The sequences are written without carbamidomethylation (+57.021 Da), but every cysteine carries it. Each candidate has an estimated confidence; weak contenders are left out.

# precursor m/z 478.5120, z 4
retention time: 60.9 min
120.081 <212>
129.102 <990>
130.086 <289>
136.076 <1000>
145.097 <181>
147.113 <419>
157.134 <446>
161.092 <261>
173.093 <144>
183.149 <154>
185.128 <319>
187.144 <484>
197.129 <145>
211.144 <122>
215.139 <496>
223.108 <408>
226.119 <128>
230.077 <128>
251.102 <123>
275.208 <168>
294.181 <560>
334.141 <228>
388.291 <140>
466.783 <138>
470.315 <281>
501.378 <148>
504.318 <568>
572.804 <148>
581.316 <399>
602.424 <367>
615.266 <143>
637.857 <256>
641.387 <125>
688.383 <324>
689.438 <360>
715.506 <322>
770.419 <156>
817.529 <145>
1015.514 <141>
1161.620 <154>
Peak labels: 120.081 imm F, 129.102 y1-H2O, 130.086 y1-NH3, 136.076 imm Y, 145.097 internal AT-CO, 147.113 y1, 157.134 a2, 173.093 internal AT, 183.149 internal PI-CO, 185.128 b2, 187.144 internal TI-CO, 197.129 internal TI-H2O, 211.144 internal PI, 215.139 internal TI, 223.108 internal SY-CO, 230.077 internal ND, 251.102 internal SY, 294.181 y2, 466.783 y8++, 504.318 y4, 572.804 y10-NH3++, 581.316 y10++, 637.857 y11++, 688.383 y12++, 689.438 y6, 817.529 y7, 1161.620 y10
Candidate: IATSYTINDDKGKPIFK (confident)
Precursor mass error: +2.1 ppm
Matched intensity: 78%
Backbone bonds with an ion: 10 of 16
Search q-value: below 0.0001
Taxon: Helicobacter cinaedi

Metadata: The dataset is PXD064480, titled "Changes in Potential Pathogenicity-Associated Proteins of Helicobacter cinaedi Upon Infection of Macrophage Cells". The material is from Helicobacter cinaedi CCUG 18818 = ATCC BAA-847. Conditions of this sample: strain: ATCC BAA-847. Peptides were generated by digestion with trypsin. The spectra were recorded on Q Exactive HF.